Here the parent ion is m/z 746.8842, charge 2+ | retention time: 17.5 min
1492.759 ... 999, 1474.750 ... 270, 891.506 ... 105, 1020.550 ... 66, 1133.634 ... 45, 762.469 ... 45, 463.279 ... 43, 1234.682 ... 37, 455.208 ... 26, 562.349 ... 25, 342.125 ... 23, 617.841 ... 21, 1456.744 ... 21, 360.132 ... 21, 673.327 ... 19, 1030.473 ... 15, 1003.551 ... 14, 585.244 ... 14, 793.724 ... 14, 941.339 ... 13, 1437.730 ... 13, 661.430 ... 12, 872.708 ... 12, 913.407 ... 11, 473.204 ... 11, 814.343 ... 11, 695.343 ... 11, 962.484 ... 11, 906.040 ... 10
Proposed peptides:
1. EETLEETVVSTKK [99%]
Modifications: none
Mass error: -8.7 ppm
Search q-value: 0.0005
From protein: Alpha-internexin (Ina, P23565)
Order not shown by the fragments: S10-K13
Peak labels: 342.13 [b3-H2O], 360.13 [b3], 455.21 [b4-H2O], 463.28 [y4], 562.35 [y5], 617.84 [y11++], 661.43 [y6], 762.47 [y7], 814.34 [b7-H2O], 891.51 [y8], 913.41 [b8-H2O], 1020.55 [y9], 1030.47 [b9], 1133.63 [y10], 1234.68 [y11], 1492.76 [prec]

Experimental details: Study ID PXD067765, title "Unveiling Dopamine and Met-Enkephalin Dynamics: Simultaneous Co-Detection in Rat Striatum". The sample comes from Rattus norvegicus. Released neuropeptides captured on C18 microbeads placed on striatal slices, eluted and analysed by nanoLC-nanoESI-TIMS-MS/MS on a Bruker timsTOF Pro 2. Experimental condition: material: striatal slice releasate; extract: C18 microbead capture. A protease was not used on the sample before the peptides were measured. The instrument was timsTOF Pro 2.